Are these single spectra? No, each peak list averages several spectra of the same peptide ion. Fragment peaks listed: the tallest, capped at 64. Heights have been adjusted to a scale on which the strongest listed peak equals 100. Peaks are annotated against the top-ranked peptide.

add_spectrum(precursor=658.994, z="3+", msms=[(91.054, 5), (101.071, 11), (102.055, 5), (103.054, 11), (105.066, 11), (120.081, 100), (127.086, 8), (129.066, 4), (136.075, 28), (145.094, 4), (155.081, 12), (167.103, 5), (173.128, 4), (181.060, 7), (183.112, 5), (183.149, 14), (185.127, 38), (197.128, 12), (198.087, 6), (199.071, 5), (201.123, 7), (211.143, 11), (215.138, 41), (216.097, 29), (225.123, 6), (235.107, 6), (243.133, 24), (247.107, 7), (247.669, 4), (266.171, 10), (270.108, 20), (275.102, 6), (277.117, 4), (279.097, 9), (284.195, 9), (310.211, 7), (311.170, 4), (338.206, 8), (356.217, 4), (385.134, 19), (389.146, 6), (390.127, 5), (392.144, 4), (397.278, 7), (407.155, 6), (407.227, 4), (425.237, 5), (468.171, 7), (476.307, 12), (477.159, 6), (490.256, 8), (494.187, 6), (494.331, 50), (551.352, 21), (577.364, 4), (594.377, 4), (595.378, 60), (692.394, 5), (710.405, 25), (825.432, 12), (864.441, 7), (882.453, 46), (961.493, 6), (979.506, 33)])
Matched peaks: 120.08 -> immonium F, 595.38 -> y5, 494.33 -> y4, 882.45 -> y8, 215.14 -> a2, 185.13 -> y1, 979.51 -> y9, 216.10 -> internal-SQ, 136.08 -> immonium Y, 710.41 -> y6, 243.13 -> b2, 270.11 -> internal-PGD, 385.13 -> internal-PGDD, 183.15 -> internal-PI-CO, 155.08 -> internal-PG, 825.43 -> y7, 211.14 -> internal-PI, 101.07 -> immonium Q, 284.20 -> y2, 279.10 -> internal-YD, 127.09 -> internal-PG-CO, 338.21 -> b3-H2O, 490.26 -> y9^2, 864.44 -> y8-H2O, 201.12 -> internal-LS, 397.28 -> y3, 310.21 -> internal-PIV, 494.19 -> internal-SQYD, 225.12 -> b2-H2O, 961.49 -> y9-H2O, 407.16 -> internal-QYD, 198.09 -> internal-SQ-H2O, 183.11 -> internal-LS-H2O, 425.24 -> b4-H2O, 692.39 -> y6-H2O, 102.06 -> a1, 247.67 -> y4^2, 173.13 -> internal-LS-CO, 356.22 -> b3, 577.36 -> y5-H2O
Best match: ELLSQYDFPGDDTPIVR[Label:13C(6)15N(4)]
P(correct): 99%
Chemical formula: C82[13C]6H133N17[15N]4O30
Monoisotopic mass: 1973.9610 Da
Backbone bonds with an ion: 11 of 16

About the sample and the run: The material is from Escherichia coli. Peptide fragmentation: HCD.